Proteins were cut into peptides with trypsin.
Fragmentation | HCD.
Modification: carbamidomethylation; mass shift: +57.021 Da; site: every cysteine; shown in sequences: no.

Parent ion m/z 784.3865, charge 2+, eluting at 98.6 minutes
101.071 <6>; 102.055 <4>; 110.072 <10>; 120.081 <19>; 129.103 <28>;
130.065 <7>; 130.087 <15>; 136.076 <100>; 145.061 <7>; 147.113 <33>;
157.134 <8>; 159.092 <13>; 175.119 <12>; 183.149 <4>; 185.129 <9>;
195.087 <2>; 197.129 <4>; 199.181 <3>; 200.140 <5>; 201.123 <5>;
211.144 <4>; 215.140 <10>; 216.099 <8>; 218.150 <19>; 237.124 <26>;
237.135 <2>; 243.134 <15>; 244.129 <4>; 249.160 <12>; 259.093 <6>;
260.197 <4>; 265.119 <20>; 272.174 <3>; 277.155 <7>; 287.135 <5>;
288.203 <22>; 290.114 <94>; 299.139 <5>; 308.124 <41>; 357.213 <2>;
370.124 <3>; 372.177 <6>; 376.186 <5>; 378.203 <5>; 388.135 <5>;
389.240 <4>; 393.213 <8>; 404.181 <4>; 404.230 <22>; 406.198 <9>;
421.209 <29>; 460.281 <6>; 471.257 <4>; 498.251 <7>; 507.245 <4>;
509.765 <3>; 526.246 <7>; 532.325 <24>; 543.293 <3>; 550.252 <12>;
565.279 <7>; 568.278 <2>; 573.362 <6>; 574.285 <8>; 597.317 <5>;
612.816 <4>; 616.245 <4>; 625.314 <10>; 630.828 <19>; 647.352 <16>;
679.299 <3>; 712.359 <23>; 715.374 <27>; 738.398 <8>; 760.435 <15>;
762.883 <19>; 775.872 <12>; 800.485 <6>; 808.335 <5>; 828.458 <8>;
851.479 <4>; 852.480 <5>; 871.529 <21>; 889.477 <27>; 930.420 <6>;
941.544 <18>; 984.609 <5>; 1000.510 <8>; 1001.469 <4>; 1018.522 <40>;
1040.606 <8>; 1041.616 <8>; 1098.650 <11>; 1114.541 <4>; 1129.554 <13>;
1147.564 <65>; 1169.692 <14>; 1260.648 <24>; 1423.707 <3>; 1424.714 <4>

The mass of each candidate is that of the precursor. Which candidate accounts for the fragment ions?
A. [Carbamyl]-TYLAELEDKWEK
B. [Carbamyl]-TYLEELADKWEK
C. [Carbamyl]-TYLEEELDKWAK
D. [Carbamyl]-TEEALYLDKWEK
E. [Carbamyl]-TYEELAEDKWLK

C

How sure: near certain
Labelled peaks: [(147.113, "y1 +K"), (218.150, "y2 +A"), (404.230, "y3 +W"), (532.325, "y4 +K"), (647.352, "y5 +D"), (760.435, "y6 +L"), (889.477, "y7 +E"), (1018.522, "y8 +E"), (509.765, "y8++"), (1147.564, "y9 +E"), (574.285, "y9++"), (1260.648, "y10 +L"), (630.828, "y10++"), (1423.707, "y11 +Y"), (712.359, "y11++"), (145.061, "b1 +[Carbamyl]-T"), (308.124, "b2 +Y"), (421.209, "b3 +L"), (550.252, "b4 +E"), (679.299, "b5 +E"), (808.335, "b6 +E"), (129.103, "y1-H2O"), (130.087, "y1-NH3"), (200.140, "y2-H2O"), (201.123, "y2-NH3"), (1000.510, "y8-H2O"), (1129.554, "y9-H2O"), (565.279, "y9-H2O++"), (290.114, "b2-H2O"), (393.213, "a3"), (775.872, "precursor-NH3++"), (215.140, "int(LE-CO)"), (243.134, "int(LE)"), (244.129, "int(DK)"), (249.160, "int(YL-CO)"), (259.093, "int(EE)"), (277.155, "int(YL)"), (357.213, "int(LDK)"), (370.124, "int(EEE-H2O)"), (372.177, "int(LEE)"), (388.135, "int(EEE)"), (406.198, "int(YLE)"), (543.293, "int(LDKW)"), (102.055, "imm(E)"), (136.076, "imm(Y)"), (159.092, "imm(W)"), (1424.714, "y11 iso1")]